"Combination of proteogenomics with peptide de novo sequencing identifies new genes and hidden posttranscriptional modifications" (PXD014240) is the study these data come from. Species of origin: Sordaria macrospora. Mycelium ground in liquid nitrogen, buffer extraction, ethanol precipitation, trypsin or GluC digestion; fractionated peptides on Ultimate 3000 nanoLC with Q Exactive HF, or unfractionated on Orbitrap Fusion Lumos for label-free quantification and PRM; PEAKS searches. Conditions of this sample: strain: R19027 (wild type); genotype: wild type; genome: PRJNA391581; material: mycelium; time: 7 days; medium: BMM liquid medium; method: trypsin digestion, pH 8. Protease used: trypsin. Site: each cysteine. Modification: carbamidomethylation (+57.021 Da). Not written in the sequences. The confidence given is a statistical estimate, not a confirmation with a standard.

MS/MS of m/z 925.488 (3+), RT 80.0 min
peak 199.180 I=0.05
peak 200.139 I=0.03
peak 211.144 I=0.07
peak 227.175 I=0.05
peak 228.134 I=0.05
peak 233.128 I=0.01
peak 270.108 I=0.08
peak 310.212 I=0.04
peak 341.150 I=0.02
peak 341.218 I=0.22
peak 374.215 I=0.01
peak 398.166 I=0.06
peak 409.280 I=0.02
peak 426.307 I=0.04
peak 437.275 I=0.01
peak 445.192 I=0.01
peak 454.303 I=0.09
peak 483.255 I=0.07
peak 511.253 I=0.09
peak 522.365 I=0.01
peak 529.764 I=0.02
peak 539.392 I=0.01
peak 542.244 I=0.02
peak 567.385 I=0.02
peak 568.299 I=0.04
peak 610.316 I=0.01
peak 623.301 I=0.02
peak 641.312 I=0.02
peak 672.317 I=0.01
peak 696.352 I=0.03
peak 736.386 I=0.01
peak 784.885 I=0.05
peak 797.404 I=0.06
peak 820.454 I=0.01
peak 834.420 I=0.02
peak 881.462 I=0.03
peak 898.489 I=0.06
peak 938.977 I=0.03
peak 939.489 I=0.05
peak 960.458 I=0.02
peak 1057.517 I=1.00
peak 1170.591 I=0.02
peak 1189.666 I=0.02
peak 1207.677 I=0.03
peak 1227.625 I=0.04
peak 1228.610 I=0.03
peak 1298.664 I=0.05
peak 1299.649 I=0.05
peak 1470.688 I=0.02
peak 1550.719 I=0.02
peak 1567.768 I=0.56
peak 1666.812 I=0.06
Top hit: LLNLLDDTPIVPGDAGIPYTQGHQAR, 99%
Modifications: none
Chemical formula: C123H196N34O39
Explained intensity: 87%
Bonds covered: 17 of 25
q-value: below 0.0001
From protein: Sphingolipid long chain base-responsive protein LSP1 (SMACR_05820, A0A8S8ZLU1)
Location: 216-241
Precursor neutral mass: 2773.442 Da
Residues whose order the peaks leave open: D6-T8, P9-I10, G13-D14, G22-H23, Q24-R26
Peak annotations:
374.215,y3
568.299,y5
696.352,y6
797.404,y7
960.458,y8
1057.517,y9
1170.591,y10
1227.625,y11
1298.664,y12
1470.688,y14
1567.768,y15
1666.812,y16
938.977,y18++
227.175,b2
341.218,b3
454.303,b4
567.385,b5
898.489,b8
1207.677,b11
641.312,y12-NH3++
1550.719,y15-NH3
437.275,b4-NH3
881.462,b8-NH3
1189.666,b11-H2O
199.180,a2
426.307,a4
539.392,a5
200.139,internal-LN-CO
211.144,internal-PI
228.134,internal-LN
270.108,internal-PGD
310.212,internal-PIV
398.166,internal-PGDAG
445.192,internal-LDDT
511.253,internal-PGDAGI